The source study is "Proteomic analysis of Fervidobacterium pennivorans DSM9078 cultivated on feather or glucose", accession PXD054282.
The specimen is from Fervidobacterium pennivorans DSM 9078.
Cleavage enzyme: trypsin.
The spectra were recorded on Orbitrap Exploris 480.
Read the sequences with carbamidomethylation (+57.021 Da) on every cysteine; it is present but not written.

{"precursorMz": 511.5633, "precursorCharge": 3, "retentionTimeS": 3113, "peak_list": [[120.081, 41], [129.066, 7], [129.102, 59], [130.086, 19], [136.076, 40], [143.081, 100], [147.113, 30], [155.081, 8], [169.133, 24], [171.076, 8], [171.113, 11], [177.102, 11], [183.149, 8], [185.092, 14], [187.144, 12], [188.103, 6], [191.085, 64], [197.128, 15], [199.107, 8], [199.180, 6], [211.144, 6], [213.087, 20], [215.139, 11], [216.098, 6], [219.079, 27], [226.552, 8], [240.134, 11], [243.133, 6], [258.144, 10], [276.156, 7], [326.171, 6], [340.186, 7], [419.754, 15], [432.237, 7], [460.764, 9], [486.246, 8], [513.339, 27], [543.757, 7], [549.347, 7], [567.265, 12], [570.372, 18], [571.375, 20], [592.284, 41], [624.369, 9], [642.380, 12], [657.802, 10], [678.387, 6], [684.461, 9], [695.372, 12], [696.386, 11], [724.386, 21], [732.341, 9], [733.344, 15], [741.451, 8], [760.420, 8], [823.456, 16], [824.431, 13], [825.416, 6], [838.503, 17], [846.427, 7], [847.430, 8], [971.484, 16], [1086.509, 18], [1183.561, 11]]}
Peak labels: imm F = 120.081, y1-18 = 129.102, y1-17 = 130.086, imm Y = 136.076, y1 = 147.113, a2 = 191.085, b2 = 219.079, y2-18 = 258.144, y2 = 276.156, y7^2 = 486.246, y8^2 = 543.757, y9^2 = 592.284, y10^2 = 657.802, y5 = 695.372, y7 = 971.484, y8 = 1086.509, y9 = 1183.561
Putative peptide: SMMPDFEKYQEK, 99%
Mods: none
Chemical formula: C67H101N15O22S2
Matched intensity: 41%
Bonds covered: 7 of 11
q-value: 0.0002
From protein: PLP-dependent enzyme possibly involved in cell wall biogenesis (Ferpe_0116, H9U9T3)
Position in protein: 7-18
Precursor neutral mass: 1531.668 Da